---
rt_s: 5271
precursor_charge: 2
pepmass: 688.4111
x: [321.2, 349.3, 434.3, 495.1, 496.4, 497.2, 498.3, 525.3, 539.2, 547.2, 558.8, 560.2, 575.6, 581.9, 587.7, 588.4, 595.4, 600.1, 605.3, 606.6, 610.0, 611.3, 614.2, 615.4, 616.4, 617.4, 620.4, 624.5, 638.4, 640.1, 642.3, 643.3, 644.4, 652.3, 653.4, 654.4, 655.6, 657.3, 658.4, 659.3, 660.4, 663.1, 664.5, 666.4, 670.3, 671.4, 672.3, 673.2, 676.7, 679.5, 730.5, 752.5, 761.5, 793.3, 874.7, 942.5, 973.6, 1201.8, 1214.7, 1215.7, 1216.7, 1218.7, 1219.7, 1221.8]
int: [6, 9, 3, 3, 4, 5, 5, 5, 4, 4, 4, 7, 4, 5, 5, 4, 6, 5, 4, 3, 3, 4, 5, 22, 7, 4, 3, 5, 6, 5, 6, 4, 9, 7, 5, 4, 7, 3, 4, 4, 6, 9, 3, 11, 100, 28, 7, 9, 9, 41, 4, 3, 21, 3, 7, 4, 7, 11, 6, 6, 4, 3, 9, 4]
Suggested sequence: [TMTpro]-EIVDLVLDR - 0.99
PTMs: a TMTpro tag on the N-terminus; Molecular formula: C55[13C]7H107N13[15N]2O19; Precursor error: +2.4 ppm; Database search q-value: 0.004
Peaks accounted for:
m/z 615.4: y5
m/z 730.5: y6
m/z 942.5: y8
m/z 434.3: b1
m/z 761.5: b4
m/z 874.7: b5
m/z 973.6: b6
m/z 1201.8: b8
m/z 679.5: prec-H2O 2+
m/z 616.4: y5 isotope

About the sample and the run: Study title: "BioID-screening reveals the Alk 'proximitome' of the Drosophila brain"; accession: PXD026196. This one is from Drosophila melanogaster. Sample conditions: material: larval brain; extract: streptavidin pull-down of biotinylated proteins. The digesting enzyme was trypsin. The measurements used Orbitrap Fusion Lumos as the mass spectrometer and CID for fragmentation. Low-resolution MS/MS; allow 0.5 m/z on fragment masses.